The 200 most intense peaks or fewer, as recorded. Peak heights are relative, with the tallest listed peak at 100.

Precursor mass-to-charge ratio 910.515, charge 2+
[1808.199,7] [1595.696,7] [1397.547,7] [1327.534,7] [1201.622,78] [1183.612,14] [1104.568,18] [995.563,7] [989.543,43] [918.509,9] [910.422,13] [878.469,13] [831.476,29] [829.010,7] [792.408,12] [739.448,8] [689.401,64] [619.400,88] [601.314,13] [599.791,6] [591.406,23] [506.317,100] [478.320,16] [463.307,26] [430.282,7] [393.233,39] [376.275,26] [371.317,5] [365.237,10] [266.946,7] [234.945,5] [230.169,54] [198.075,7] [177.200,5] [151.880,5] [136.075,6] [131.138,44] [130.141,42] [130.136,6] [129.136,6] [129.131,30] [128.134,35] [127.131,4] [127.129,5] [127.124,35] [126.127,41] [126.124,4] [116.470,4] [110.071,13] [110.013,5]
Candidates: {"[+229.1629]-YLIPN[+0.9840]ATQPESK[+229.1629]": "near certain, 99%"}
Modified residues: a TMT 6/10/11-plex tag on the N-terminus, deamidation on N5 and a TMT 6/10/11-plex tag on K12
Elemental formula: C77[13C]8H136N16[15N]2O25
Calculated monoisotopic mass: 1819.0133 Da
Share of listed intensity explained: 85%
Bonds covered: 9 of 11
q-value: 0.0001
Protein match: 14-3-3 domain-containing protein (YWHAB, A0ABI7YDN1)
Species: Felis catus
Annotation: reporter at 126.12; reporter at 126.13; reporter at 127.12; reporter at 127.13; reporter at 127.13; reporter at 128.13; reporter at 129.13; reporter at 129.14; reporter at 130.14; reporter at 130.14; reporter at 131.14; imm Y at 136.08; tag ion at 230.17; a1 at 365.24; y1 at 376.28; b1 at 393.23; y2 at 463.31; a2 at 478.32; b2 at 506.32; a3 at 591.41; y9++ at 601.31; b3 at 619.40; y4 at 689.40; b5 at 831.48; y6 at 918.51; y7 at 989.54; y8 at 1104.57; y9-H2O at 1183.61; y9 at 1201.62

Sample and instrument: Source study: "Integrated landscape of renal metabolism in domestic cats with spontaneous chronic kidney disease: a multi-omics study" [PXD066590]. Sample species: Felis catus. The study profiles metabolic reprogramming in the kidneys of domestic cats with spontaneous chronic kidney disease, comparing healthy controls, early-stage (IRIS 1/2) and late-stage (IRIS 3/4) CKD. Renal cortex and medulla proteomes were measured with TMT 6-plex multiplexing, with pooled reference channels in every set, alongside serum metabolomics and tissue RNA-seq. Sample conditions: material: kidney cortex. The protease used was trypsin. Mass spectrometer used: Orbitrap Fusion Lumos.